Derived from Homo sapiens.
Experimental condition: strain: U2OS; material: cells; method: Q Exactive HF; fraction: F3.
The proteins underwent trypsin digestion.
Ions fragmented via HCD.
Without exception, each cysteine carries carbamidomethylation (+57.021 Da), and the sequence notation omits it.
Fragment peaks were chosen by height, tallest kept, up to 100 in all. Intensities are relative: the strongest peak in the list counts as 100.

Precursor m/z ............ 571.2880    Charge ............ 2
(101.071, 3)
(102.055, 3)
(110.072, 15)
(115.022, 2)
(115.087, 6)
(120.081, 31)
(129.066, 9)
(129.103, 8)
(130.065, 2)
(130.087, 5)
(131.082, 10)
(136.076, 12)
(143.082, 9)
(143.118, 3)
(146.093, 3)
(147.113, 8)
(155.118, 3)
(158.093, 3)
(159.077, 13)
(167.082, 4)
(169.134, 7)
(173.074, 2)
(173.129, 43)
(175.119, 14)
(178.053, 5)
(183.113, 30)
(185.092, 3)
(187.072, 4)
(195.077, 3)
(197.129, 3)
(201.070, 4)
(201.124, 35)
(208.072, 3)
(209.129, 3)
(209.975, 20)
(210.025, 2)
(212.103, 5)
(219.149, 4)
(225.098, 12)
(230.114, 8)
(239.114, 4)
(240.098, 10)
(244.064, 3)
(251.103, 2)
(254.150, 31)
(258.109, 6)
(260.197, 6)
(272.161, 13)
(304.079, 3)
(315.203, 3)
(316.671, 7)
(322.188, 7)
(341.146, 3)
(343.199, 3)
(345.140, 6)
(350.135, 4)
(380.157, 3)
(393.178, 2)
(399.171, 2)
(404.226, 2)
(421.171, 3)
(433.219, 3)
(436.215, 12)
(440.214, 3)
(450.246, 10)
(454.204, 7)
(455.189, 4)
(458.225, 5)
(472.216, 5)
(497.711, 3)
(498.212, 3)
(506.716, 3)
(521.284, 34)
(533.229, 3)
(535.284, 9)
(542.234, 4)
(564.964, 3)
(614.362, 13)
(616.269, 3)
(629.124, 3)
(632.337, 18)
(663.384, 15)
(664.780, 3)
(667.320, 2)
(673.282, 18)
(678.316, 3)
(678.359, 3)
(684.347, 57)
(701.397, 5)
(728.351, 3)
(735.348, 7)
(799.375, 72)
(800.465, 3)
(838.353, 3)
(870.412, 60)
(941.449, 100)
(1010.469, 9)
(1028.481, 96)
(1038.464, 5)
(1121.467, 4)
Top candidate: ISAADYAQFR (secure)
Modifications: none; Elemental formula: C51H76N14O16; Precursor mass error: +4.4 ppm; Cleavages seen: 9 of 9; Source protein: Cilia- and flagella-associated protein 263 (CFAP263, Q9H0I3); Location: 69-78; Taxon: Homo sapiens; Precursor neutral mass: 1140.561 Da
Ions assigned: y1 +R 175.119, y2 +F 322.188, y3 +Q 450.246, y4 +A 521.284, y5 +Y 684.347, y6 +D 799.375, y7 +A 870.412, y8 +A 941.449, y9 +S 1028.481, b2 +IS 201.124, b3 +A 272.161, b4 +A 343.199, b5 +D 458.225, y1-17 158.093, y3-17 433.219, y5-17 667.320, y9-18 1010.469, b2-18 183.113, b3-18 254.150, b5-18 440.214, a2 173.129, a4 315.203, int(AA-28) 115.087, int(SA-28) 131.082, int(AA) 143.082, int(SA) 159.077, int(AD) 187.072, int(SAA-18) 212.103, int(SAA) 230.114, int(AAD) 258.109, int(SAAD) 345.140, int(ADY) 350.135, int(AADY) 421.171, immonium Q 101.071, immonium F 120.081, immonium Y 136.076